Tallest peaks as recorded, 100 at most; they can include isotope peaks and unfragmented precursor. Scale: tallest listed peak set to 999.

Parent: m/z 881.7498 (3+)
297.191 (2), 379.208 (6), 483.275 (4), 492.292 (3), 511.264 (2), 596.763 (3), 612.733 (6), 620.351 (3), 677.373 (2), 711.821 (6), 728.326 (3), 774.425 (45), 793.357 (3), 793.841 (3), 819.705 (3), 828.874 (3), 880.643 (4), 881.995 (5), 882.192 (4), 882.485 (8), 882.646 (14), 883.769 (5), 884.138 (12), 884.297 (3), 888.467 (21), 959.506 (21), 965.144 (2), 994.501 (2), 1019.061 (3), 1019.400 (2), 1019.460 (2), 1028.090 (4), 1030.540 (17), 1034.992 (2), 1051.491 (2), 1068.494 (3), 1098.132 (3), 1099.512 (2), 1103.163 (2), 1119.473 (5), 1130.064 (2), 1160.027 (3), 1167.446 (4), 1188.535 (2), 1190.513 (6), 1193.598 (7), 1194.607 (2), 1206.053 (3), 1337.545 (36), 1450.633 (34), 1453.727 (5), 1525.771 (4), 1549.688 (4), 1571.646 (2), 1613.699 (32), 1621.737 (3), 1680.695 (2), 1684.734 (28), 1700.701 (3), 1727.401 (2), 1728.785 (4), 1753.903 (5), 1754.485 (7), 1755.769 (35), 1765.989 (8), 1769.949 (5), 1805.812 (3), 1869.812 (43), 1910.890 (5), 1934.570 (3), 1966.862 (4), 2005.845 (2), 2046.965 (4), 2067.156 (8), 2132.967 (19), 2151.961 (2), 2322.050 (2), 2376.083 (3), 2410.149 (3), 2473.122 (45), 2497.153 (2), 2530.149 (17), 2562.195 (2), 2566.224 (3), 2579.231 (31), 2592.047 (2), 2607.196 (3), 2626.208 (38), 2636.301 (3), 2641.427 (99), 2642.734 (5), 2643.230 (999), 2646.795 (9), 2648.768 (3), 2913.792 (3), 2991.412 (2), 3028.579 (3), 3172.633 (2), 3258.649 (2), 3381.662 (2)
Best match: LGPGWSHSC(cam)HAM(ox)LYAANPGQLFGR (confidence 0.90)
Theoretical neutral mass: 2642.2271 Da
Bond coverage: 17 of 23
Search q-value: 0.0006
Residues the ladder does not order: S6-H10, F22-R24
Explained peaks: y3 at 379.208, y4 at 492.292, b5 at 511.264, y5 at 620.351, y6 at 677.373, y7 at 774.425, y8 at 888.467, y9 at 959.506, y10 at 1030.540, b10 at 1119.473, y20(2+) at 1160.027, y21(2+) at 1188.535, b11 at 1190.513, y11 at 1193.598, y11 iso1 at 1194.607, b12 at 1337.545, b13 at 1450.633, y13 at 1453.727, b14 at 1613.699, b15 at 1684.734, b16 at 1755.769, b17-64 at 1805.812, b17 at 1869.812, b18 at 1966.862, y19 at 2132.967, b20 at 2151.961, y21 at 2376.083, y22 at 2473.122, y23 at 2530.149, precursor at 2643.230

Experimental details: Sample origin: Mus musculus. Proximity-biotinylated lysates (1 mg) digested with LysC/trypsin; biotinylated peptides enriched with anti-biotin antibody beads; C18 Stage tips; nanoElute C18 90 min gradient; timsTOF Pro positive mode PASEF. Recorded for this sample: treatment: proximity-dependent biotinylation of Lima1 interactors; extract: anti-biotin antibody enrichment of biotinylated peptides. Peptides were produced with trypsin as the protease. The data come from timsTOF Pro. Fragments with a clear isotope pattern were recalculated as singly charged ions.